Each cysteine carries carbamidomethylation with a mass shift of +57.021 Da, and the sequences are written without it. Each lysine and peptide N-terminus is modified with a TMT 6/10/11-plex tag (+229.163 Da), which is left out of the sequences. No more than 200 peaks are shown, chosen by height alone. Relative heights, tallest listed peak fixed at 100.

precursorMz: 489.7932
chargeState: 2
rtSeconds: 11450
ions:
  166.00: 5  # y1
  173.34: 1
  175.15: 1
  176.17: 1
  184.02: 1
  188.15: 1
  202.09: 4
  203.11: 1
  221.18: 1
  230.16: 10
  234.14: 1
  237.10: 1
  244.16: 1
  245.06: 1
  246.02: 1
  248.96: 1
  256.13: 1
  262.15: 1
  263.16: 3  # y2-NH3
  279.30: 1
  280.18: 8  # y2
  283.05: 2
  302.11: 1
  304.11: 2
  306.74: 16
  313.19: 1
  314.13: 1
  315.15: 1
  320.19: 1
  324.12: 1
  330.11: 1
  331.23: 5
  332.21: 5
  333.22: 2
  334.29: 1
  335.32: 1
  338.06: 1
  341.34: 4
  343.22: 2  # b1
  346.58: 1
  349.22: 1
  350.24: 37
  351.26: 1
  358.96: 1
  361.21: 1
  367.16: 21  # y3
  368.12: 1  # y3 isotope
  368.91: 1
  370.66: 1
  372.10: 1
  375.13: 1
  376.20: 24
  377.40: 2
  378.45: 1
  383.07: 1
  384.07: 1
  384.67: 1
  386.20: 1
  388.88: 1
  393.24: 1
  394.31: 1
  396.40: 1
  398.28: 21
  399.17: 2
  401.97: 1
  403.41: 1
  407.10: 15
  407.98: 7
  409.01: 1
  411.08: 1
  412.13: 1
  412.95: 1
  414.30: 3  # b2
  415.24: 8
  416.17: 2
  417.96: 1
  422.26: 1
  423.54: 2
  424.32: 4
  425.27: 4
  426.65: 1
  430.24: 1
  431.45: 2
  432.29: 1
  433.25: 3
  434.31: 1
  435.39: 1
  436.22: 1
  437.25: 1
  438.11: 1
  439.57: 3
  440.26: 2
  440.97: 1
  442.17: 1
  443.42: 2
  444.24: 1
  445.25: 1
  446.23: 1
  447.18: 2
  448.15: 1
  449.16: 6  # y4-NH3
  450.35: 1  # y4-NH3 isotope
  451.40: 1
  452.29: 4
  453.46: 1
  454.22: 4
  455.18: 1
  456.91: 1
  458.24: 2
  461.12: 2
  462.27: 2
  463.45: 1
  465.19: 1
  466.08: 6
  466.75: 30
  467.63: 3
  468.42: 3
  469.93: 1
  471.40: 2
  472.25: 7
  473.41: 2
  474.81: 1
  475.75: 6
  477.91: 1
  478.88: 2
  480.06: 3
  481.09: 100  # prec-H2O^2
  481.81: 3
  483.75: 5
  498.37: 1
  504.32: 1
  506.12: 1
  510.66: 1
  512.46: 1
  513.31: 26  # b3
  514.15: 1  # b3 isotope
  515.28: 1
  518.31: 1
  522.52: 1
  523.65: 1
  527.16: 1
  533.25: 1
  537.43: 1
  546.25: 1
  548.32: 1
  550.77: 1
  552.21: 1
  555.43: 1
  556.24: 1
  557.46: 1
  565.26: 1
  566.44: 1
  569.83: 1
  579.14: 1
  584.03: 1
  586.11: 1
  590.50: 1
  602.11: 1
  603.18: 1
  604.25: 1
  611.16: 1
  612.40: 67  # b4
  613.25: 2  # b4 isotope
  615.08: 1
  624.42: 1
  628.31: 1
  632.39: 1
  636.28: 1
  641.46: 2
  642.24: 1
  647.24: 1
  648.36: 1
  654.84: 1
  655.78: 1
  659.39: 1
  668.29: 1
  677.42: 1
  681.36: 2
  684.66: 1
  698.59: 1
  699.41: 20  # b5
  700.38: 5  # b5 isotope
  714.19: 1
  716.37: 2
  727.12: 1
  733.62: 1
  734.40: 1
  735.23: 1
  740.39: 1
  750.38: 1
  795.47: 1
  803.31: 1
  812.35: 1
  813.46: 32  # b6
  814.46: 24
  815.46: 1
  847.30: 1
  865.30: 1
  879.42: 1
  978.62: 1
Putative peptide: LAVVSNF (almost certain, 99%)
Calculated mass: 977.5749 Da
Precursor error: -3.1 ppm
Explained intensity: 43%
Backbone bonds with an ion: 6 of 6
From protein: Haloacid dehalogenase-like hydrolase domain-containing protein 3 (Hdhd3, A6J7V3)
Taxon: Rattus norvegicus
Observed mass: 977.572 Da
Peptide ends: one end was not made by the enzyme
Residues the ladder does not order: none

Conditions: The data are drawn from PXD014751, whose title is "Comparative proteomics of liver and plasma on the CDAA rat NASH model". The analysed material came from Rattus norvegicus. Experimental condition: strain: Han Wistar (RjHan:WI); time: 12 weeks on diet; diet: CDAA and CSAA animals mixed in one TMT plex. Digest: trypsin. Measured on Orbitrap Fusion Lumos (CID). Expect fragment mass errors of up to 0.5 m/z.